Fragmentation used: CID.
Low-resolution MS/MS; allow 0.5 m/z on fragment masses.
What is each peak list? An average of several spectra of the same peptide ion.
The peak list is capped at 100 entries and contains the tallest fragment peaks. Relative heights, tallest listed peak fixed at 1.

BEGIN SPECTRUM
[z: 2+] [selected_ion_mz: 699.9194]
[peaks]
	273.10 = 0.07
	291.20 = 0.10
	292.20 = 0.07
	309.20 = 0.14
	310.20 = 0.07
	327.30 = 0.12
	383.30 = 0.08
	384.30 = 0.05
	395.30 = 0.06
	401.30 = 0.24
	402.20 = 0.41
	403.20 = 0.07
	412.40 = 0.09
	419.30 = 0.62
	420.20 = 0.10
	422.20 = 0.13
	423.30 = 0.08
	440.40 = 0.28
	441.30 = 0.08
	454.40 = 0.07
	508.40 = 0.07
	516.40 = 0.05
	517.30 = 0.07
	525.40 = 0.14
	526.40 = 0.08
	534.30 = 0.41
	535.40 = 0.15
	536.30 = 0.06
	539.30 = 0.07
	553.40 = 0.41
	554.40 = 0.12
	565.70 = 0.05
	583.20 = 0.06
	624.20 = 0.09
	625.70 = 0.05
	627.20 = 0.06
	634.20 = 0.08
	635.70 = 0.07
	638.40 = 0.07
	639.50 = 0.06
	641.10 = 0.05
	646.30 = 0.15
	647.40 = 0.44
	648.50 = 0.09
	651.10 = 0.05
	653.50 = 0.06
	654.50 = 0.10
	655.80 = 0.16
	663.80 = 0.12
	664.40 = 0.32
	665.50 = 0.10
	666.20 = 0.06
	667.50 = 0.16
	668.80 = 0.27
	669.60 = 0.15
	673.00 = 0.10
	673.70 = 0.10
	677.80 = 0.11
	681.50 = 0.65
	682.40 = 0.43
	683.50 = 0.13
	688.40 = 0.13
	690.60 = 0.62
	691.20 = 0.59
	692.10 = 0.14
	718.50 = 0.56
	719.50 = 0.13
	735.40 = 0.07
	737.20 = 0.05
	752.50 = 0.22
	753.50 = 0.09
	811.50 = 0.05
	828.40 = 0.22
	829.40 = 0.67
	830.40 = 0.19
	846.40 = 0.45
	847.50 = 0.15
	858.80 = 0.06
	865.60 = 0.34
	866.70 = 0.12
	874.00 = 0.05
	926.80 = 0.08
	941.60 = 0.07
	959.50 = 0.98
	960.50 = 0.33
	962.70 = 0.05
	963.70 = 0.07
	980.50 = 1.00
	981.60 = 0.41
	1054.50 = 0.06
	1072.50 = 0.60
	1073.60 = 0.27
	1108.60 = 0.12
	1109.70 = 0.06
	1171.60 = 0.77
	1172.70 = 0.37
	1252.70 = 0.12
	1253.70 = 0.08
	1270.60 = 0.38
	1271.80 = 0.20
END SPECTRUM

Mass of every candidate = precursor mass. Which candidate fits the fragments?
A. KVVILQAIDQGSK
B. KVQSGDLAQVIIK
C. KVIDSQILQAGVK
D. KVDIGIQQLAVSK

A fits best. The b and y ions that match come to 23 for A, 5 for B, 5 for C and 9 for D.

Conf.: 99%
Peak labels:
b9 980.50
y9 959.50
y11 1171.60
b6 681.50
y4 419.30
precursor-H2O(2+) 690.60
y10 1072.50
y7 718.50
y8 846.40
y6 647.40
y5 534.30
b9 13C 981.60
b5 553.40
y12 1270.60
y11 13C 1172.70
b8 865.60
y9 13C 960.50
b4 440.40
y10 13C 1073.60
y4-H2O 401.30
b7 752.50
y8-H2O 828.40
b3-H2O 309.20
a5 525.40
y7 13C 719.50
b4-H2O 422.20
b8 13C 866.70
b12 1252.70
b3 327.30
b10 1108.60
b5 13C 554.40
y4 13C 420.20
y3 291.20
y6 13C 648.50
b7 13C 753.50
a4 412.40
b4 13C 441.30
b12 13C 1253.70
y3-H2O 273.10
y9-H2O 941.60
y5-NH3 517.30
b9-NH3 963.70
b7-NH3 735.40
a6 653.50
b10 13C 1109.70
y10-H2O 1054.50
b9-H2O 962.70